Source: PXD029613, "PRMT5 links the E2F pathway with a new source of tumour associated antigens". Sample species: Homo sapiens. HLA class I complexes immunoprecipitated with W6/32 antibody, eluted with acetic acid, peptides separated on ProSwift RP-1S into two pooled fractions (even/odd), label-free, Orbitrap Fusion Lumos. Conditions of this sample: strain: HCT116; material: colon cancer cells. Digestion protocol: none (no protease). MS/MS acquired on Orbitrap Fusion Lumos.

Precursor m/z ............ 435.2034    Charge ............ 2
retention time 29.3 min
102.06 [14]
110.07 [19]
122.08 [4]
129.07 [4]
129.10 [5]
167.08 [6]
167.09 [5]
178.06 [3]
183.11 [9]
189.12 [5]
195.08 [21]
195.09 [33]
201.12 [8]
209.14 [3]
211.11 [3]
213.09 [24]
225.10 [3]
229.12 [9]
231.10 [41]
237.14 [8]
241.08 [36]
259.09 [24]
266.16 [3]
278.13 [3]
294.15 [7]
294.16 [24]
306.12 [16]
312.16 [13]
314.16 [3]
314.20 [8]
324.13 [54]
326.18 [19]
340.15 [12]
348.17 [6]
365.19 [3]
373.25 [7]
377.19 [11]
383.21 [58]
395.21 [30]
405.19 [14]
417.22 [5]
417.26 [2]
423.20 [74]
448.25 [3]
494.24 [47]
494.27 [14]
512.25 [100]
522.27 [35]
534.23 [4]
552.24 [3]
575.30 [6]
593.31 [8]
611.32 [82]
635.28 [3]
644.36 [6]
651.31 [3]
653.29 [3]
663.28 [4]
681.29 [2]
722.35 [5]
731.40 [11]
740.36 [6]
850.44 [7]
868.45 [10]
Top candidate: EEVEGHVA (prob. 99%)
Precursor error: -0.5 ppm
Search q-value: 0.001
Organism: Homo sapiens
Observed mass: 868.392 Da
Order taken from the database: V7-A8
Assigned peaks: 189.12 = y2 | 326.18 = y3 | 383.21 = y4 | 512.25 = y5 | 611.32 = y6 | 740.36 = y7 | 259.09 = b2 | 681.29 = b6 | 365.19 = y4-H2O | 494.24 = y5-H2O | 593.31 = y6-H2O | 722.35 = y7-H2O | 241.08 = b2-H2O | 340.15 = b3-H2O | 663.28 = b6-H2O | 102.06 = a1 | 231.10 = a2 | 653.29 = a6 | 167.09 = int. GH-CO | 195.09 = int. GH | 201.12 = int. EV-CO | 209.14 = int. HV-CO | 211.11 = int. EV-H2O | 229.12 = int. EV | 237.14 = int. HV | 294.16 = int. GHV | 306.12 = int. EGH-H2O | 324.13 = int. EGH | 423.20 = int. VEGH | 110.07 = imm(H)